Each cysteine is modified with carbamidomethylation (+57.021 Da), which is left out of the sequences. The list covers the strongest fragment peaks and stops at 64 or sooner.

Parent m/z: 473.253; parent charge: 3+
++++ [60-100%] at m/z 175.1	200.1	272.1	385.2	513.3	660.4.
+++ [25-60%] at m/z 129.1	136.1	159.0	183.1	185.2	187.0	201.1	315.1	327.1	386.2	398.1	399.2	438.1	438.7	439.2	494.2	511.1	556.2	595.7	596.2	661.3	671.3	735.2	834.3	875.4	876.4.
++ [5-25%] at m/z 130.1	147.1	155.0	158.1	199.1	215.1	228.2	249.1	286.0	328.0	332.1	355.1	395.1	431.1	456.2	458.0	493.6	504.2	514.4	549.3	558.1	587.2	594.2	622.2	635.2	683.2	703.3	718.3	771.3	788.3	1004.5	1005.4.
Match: NLGEESQFKLPR
Assignment confidence: very high, 99%
Monoisotopic mass: 1416.7361 Da
Bonds covered: 9 of 11
Protein match: Extracellular solute-binding protein, family 3 (Tery_1998, Q113S7)
Organism: Trichodesmium erythraeum
Residues whose order the peaks leave open: N1-L2, G3-E4
What each peak is:
200.1	a2
385.2	y3
272.1	y2
660.4	y5
175.1	y1
513.3	y4
596.2	y10^2
661.3	y5 13C
875.4	y7
438.1	y7^2
386.2	y3 13C
622.2	b11^2
1004.5	y8
788.3	y6
514.4	y4 13C
228.2	b2
158.1	y1-17
395.1	y6^2

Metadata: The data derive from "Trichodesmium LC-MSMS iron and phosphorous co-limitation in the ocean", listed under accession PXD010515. Sample origin: Trichodesmium erythraeum IMS101. The sample: strain: IMS101. Digestion: trypsin. MS/MS acquired on Orbitrap Fusion. Fragment masses are of low resolution, good to about 0.5 m/z.